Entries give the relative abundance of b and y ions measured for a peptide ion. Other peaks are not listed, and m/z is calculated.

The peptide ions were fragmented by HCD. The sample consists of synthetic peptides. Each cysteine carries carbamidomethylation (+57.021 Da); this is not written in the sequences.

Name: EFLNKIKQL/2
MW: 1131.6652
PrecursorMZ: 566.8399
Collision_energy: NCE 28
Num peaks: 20
132.102 10 y1
260.160 61 y2
277.118 100 b2
315.221 1 y5++
372.242 13 y6++
388.255 66 y3
390.202 15 b3
428.784 49 y7++
437.263 10 b7++
501.293 84 b8++
502.319 49 y8++
504.245 13 b4
629.434 42 y5
632.340 17 b5
743.477 100 y6
745.424 62 b6
856.561 98 y7
873.519 45 b7
1001.578 9 b8
1003.630 4 y8

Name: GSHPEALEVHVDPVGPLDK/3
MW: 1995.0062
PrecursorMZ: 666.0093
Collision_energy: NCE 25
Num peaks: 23
147.113 5 y1
262.140 6 y2
282.120 35 b3
472.277 1 y4
529.257 32 b10++
538.790 12 y10++
578.791 15 b11++
588.325 23 y11++
636.304 34 b12++
692.336 2 b7
725.419 30 y7
734.365 7 b14++
744.906 1 y14++
762.876 6 b15++
809.428 3 y15++
821.379 16 b8
840.446 20 y8
857.954 100 y16++
867.944 3 b17++
920.447 11 b9
925.458 9 b18++
939.515 15 y9
1076.573 4 y10

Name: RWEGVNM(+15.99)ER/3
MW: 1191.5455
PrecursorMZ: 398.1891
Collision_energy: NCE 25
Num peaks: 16
175.119 9 y1
236.619 2 b3++
265.130 3 b4++
283.124 7 y4++
304.162 8 y2
332.658 1 y5++
343.188 4 b2
445.203 1 b7++
451.197 13 y3
472.230 24 b3
529.252 100 b4
565.240 57 y4
628.320 17 b5
664.308 2 y5
721.330 2 y6
742.363 3 b6

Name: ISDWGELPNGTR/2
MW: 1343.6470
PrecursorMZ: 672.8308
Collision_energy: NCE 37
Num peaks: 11
175.119 21 y1
201.123 18 b2
316.150 13 b3
333.188 7 y3
544.284 96 y5
657.368 55 y6
786.410 25 y7
843.432 100 y8
1029.511 50 y9
1144.538 24 y10
1231.570 20 y11

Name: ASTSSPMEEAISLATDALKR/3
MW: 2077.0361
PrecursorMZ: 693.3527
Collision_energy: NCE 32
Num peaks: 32
159.076 13 b2
175.119 10 y1
244.171 2 y4++
303.214 3 y2
352.208 5 y6++
387.727 4 y7++
416.298 3 y3
434.188 2 b5
444.269 3 y8++
487.335 14 y4
487.785 6 y9++
544.327 3 y10++
579.846 2 y11++
602.362 10 y5
644.367 7 y12++
703.410 27 y6
708.888 12 y13++
774.447 49 y7
822.935 100 y15++
866.451 27 y16++
887.531 21 y8
909.967 21 y17++
952.469 1 b19++
960.491 13 y18++
974.563 63 y9
1004.007 2 y19++
1087.647 19 y10
1158.684 13 y11
1287.727 10 y12
1416.769 8 y13
1547.810 2 y14
1644.863 2 y15

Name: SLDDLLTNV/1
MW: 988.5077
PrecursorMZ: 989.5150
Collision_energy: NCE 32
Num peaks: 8
201.123 50 b2
232.129 21 y2
316.150 42 b3
333.177 13 y3
431.177 100 b4
544.261 68 b5
657.345 24 b6
758.393 10 b7

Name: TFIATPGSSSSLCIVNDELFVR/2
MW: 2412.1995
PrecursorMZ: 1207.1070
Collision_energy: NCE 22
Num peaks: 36
175.119 12 y1
249.123 8 b2
274.187 5 y2
362.207 12 b3
421.256 9 y3
433.245 16 b4
534.292 41 b5
663.382 4 y5
688.366 2 b7
775.398 6 b8
776.395 1 y13++
778.409 5 y6
862.430 3 b9
863.427 2 y15++
892.452 16 y7
940.465 100 y17++
949.463 3 b10
990.988 29 y18++
1026.507 16 y19++
1036.495 3 b11
1083.049 9 y20++
1104.605 5 y9
1149.579 6 b12
1264.635 14 y10
1309.609 3 b13
1377.719 4 y11
1422.693 5 b14
1464.752 5 y12
1521.762 5 b15
1551.784 5 y13
1638.816 4 y14
1725.848 1 y15
1782.869 1 y16
1879.922 50 y17
1980.969 5 y18
1992.958 2 b19

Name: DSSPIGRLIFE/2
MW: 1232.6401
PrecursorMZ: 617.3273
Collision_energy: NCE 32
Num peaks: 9
148.060 61 y1
203.066 12 b2
295.129 87 y2
472.782 73 y8++
734.420 83 y6
847.504 28 y7
939.526 65 b9
944.556 100 y8
1031.588 15 y9

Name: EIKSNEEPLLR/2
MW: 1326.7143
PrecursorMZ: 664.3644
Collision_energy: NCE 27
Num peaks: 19
175.119 10 y1
243.134 4 b2
288.203 3 y2
371.229 4 b3
401.287 1 y3
458.261 5 b4
498.340 35 y4
543.301 100 y9++
572.304 1 b5
599.843 23 y10++
627.382 20 y5
701.346 2 b6
756.425 15 y6
830.389 3 b7
870.468 26 y7
957.500 90 y8
1040.526 1 b9
1085.595 20 y9
1153.610 1 b10

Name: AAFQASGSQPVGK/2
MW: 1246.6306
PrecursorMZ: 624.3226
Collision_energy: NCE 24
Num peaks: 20
143.081 6 b2
147.113 6 y1
204.134 34 y2
290.150 17 b3
303.203 3 y3
400.255 49 y4
418.208 25 b4
479.751 19 y10++
489.246 28 b5
528.314 4 y5
553.285 50 y11++
576.278 9 b6
672.367 43 y7
720.331 7 b8
759.400 94 y8
830.437 100 y9
848.390 15 b9
958.495 23 y10
1044.511 10 b11
1105.564 4 y11

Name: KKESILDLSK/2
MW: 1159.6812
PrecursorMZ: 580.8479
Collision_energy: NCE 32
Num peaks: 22
147.113 42 y1
234.145 67 y2
257.197 27 b2
347.229 61 y3
350.224 2 b6++
386.240 11 b3
407.737 7 b7++
462.256 27 y4
464.279 4 b8++
473.272 4 b4
507.795 7 b9++
516.800 46 y9++
575.340 28 y5
586.356 11 b5
688.424 10 y6
699.440 10 b6
775.456 43 y7
814.467 32 b7
904.499 100 y8
927.551 18 b8
1014.583 18 b9
1032.594 60 y9

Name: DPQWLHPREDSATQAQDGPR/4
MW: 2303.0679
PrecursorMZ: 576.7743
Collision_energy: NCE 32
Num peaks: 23
175.119 19 y1
213.087 8 b2
272.172 6 y2
286.643 6 y5++
329.193 100 y3
341.146 11 b3
444.220 64 y4
511.908 4 b13+++
527.225 12 b4
554.594 5 b14+++
572.279 67 y5
578.273 6 b15+++
580.286 6 b9++
637.799 6 b10++
640.309 20 b5
643.316 78 y6
681.315 19 b11++
767.358 29 b13++
771.374 16 y7
777.368 16 b6
831.387 21 b14++
866.906 5 b15++
872.422 4 y8

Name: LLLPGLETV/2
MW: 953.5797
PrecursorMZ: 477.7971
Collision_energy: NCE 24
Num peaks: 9
118.086 45 y1
219.134 65 y2
227.175 100 b2
340.259 29 b3
607.418 26 b6
615.335 77 y6
728.419 25 y7
736.460 39 b7
837.508 25 b8

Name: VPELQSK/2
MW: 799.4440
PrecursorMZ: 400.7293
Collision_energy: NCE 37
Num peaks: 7
147.113 100 y1
197.128 17 b2
234.145 36 y2
351.195 28 y6++
475.287 21 y4
604.330 31 y5
701.383 13 y6